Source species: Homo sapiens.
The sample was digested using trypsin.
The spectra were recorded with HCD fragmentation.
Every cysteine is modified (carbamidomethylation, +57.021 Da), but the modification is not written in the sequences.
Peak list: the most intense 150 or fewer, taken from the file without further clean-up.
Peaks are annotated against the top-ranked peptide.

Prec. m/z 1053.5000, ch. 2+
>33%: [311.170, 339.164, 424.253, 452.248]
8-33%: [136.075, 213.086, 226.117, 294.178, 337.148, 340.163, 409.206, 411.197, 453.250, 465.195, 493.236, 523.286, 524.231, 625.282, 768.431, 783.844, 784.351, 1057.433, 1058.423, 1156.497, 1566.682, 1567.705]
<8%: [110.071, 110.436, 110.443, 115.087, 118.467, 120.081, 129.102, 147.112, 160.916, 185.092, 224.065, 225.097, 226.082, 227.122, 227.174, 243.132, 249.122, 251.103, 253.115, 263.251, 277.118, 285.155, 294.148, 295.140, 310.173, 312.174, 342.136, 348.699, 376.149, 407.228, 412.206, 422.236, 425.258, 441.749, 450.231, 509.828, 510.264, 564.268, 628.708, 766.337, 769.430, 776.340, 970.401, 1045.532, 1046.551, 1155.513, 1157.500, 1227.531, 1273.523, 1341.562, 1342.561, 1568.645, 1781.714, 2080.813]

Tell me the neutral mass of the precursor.
Neutral mass: 2104.985 Da; formula: (m/z − 1.00728) × 2.

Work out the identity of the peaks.
120.081 → immonium F
129.102 → y1-H2O+
147.112 → y1+
225.097 → b2-H2O+
226.082 → b2-NH3+
226.117 → PQ internal
227.122 → PQ internal iso1
227.174 → LL internal
285.155 → NAV internal
294.178 → y2+
339.164 → b3-NH3+
340.163 → PQN internal
409.206 → y3+
411.197 → APQN internal
452.248 → b4-NH3+
453.250 → b4-NH3+ iso1
510.264 → PQNAV internal
523.286 → b5-NH3+
524.231 → y4+
625.282 → y5+
783.844 → y14++
784.351 → y14++ iso1
970.401 → y8+
1057.433 → y9+
1156.497 → y10+
1157.500 → y10+ iso1
1227.531 → y11+
1341.562 → y12+
1342.561 → y12+ iso1
1566.682 → y14+

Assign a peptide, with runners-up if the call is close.
QNLLAPQNAVSSEETN[+0.9840]DFK
Estimated confidence: 0.99
Close rivals: nothing close

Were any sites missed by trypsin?
No missed sites.

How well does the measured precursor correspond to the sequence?
Against the calculated m/z of 1053.5029, the error is -2.8 ppm.

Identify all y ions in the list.
y1, y2, y3, y4, y5, y8, y9, y10, y11, y12 and y14.